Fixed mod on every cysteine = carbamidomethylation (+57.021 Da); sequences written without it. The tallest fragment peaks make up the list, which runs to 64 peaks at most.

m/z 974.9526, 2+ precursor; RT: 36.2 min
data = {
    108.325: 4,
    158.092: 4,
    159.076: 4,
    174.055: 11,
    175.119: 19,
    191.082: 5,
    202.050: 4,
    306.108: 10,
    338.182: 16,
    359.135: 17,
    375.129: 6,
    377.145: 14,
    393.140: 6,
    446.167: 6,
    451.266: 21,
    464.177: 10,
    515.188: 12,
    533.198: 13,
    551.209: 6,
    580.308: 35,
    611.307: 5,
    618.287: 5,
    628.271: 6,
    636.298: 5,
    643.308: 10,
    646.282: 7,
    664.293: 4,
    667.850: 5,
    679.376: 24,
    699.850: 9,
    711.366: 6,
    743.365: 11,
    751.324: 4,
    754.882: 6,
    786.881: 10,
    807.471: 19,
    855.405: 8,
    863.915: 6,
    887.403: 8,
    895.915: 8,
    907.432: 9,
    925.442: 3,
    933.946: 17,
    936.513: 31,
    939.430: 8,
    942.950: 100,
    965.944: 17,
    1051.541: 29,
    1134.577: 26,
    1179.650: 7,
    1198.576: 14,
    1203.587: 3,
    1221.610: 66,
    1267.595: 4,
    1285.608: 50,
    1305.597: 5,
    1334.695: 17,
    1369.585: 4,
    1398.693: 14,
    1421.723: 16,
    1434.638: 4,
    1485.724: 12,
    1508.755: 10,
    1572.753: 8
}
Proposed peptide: ASW[Dioxidation]SSLSM[Oxidation]DEKVELYR (90%)
Modified residues: dioxidation on W3 and oxidation on M8
Monoisotopic mass: 1947.8884 Da
Error: +1.1 ppm
Explained intensity: 90%
Bond coverage: 15 of 15
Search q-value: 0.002
Organism: Homo sapiens
Observed mass: 1947.891 Da
Assigned peaks:
175.119	y1
338.182	y2
451.266	y3
580.308	y4
679.376	y5
807.471	y6
936.513	y7
1051.541	y8
1198.576	y9
1285.608	y10
643.308	y10^2+
1398.693	y11
699.850	y11^2+
1485.724	y12
743.365	y12^2+
1572.753	y13
786.881	y13^2+
895.915	y14^2+
939.430	y15^2+
159.076	b2
377.145	b3
464.177	b4
551.209	b5
664.293	b6
751.324	b7
1369.585	b12
158.092	y1-NH3
1134.577	y9-CH4SO
1221.610	y10-CH4SO
1267.595	y10-H2O
611.307	y10-CH4SO^2+
1334.695	y11-CH4SO
667.850	y11-CH4SO^2+
1421.723	y12-CH4SO
711.366	y12-CH4SO^2+
1508.755	y13-CH4SO
754.882	y13-CH4SO^2+
863.915	y14-CH4SO^2+
887.403	y14-NH3^2+
907.432	y15-CH4SO^2+
359.135	b3-H2O
446.167	b4-H2O
533.198	b5-H2O
646.282	b6-H2O
1305.597	b12-CH4SO
1434.638	b13-CH4SO
636.298	a6
942.950	parent-CH4SO^2+
965.944	parent-H2O^2+
306.108	int SW[Dioxidation]
375.129	int SW[Dioxidation]S-H2O
393.140	int SW[Dioxidation]S

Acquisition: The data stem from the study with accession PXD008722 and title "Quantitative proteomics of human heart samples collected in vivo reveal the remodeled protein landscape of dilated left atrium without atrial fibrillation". Origin (species): Homo sapiens. Sample conditions: material: right atrium biopsy; clinical group: mitral valve regurgitation; fraction: 6. enzyme=trypsin. For these measurements the instrument was Q Exactive and fragmentation was done by HCD.